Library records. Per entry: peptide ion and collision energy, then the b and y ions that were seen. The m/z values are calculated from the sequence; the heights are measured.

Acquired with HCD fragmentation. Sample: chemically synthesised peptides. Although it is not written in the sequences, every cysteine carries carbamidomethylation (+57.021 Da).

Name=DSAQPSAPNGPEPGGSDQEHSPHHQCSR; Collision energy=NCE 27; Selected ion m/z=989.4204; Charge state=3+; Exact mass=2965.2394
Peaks
> 203.07:7 "b2+"
> 274.10:10 "b3+"
> 402.16:19 "b4+"
> 550.24:3 "y4+"
> 586.25:3 "b6+"
> 657.28:16 "b7+"
> 687.30:4 "y5+"
> 908.38:21 "y16++"
> 921.41:5 "y7+"
> 1008.44:4 "y8+"
> 1021.43:8 "y18++"
> 1049.94:19 "y19++"
> 1106.96:3 "y20++"
> 1155.49:100 "y21++"
> 1191.01:9 "y22++"
> 1234.52:8 "y23++"
> 1274.54:13 "y10+"
> 1283.05:96 "y24++"
> 1402.60:4 "y11+"
END

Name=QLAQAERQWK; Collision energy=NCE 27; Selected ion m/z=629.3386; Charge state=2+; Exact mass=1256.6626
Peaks
> 147.11:30 "y1+"
> 242.15:47 "b2+"
> 313.19:28 "b3+"
> 333.19:22 "y2+"
> 399.22:4 "b7++"
> 441.25:7 "b4+"
> 461.25:7 "y3+"
> 463.25:6 "b8++"
> 473.25:10 "y7++"
> 508.77:52 "y8++"
> 556.29:28 "b9++"
> 565.31:23 "y9++"
> 617.35:29 "y4+"
> 641.33:5 "b6+"
> 746.39:24 "y5+"
> 797.43:5 "b7+"
> 817.43:43 "y6+"
> 925.48:26 "b8+"
> 945.49:43 "y7+"
> 1016.53:100 "y8+"
> 1111.56:22 "b9+"
END

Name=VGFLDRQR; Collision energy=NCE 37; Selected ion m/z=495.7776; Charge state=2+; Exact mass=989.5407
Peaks
> 157.10:39 "b2+"
> 175.12:100 "y1+"
> 287.66:11 "y4++"
> 303.18:53 "y2+"
> 304.17:46 "b3+"
> 344.20:18 "y5++"
> 408.72:2 "b7++"
> 417.25:16 "b4+"
> 417.73:39 "y6++"
> 446.24:88 "y7++"
> 459.28:34 "y3+"
> 532.28:29 "b5+"
> 574.31:11 "y4+"
> 687.39:9 "y5+"
> 688.38:32 "b6+"
> 816.44:16 "b7+"
> 834.46:62 "y6+"
> 891.48:9 "y7+"
END

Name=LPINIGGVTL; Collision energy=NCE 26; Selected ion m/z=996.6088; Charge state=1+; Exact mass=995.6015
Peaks
> 211.14:7 "b2+"
> 233.15:3 "y2+"
> 324.23:4 "b3+"
> 389.24:1 "y4+"
> 438.27:67 "b4+"
> 446.26:4 "y5+"
> 551.36:73 "b5+"
> 559.34:11 "y6+"
> 608.38:20 "b6+"
> 665.40:21 "b7+"
> 673.39:19 "y7+"
> 764.47:100 "b8+"
> 786.47:3 "y8+"
> 865.51:33 "b9+"
> 883.52:18 "y9+"
END

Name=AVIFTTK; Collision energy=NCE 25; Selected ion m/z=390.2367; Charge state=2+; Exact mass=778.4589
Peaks
> 147.11:3 "y1+"
> 171.11:29 "b2+"
> 248.16:9 "y2+"
> 284.20:2 "b3+"
> 305.18:7 "y5++"
> 349.21:17 "y3+"
> 354.72:1 "y6++"
> 431.27:1 "b4+"
> 496.28:33 "y4+"
> 609.36:100 "y5+"
> 708.43:5 "y6+"
END